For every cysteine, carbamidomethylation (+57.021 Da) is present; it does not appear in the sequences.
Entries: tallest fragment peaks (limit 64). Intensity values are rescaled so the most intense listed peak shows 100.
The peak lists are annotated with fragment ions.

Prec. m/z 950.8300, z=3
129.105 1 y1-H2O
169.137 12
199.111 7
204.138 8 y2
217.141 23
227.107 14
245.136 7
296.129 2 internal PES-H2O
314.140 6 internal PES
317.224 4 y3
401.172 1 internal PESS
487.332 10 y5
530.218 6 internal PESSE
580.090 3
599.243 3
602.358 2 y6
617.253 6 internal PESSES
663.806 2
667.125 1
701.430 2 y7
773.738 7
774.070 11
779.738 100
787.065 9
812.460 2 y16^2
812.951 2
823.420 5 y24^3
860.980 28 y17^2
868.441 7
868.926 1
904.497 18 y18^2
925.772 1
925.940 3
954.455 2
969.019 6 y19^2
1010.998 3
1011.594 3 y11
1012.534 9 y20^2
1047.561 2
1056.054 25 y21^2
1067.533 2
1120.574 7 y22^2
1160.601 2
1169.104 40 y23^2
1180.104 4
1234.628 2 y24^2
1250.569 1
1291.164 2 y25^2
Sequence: LRIMPESSESPPTEREPGGVVDGLIGK (0.99)
PTMs: none
Formula: C122H204N34O42S
Neutral mass: 2849.468 Da
Residues the ladder does not order: L1-R2, P12-E16, P17-V20, G23-L24, G26-K27

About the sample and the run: Sample origin: Homo sapiens. The method of fragmentation was HCD.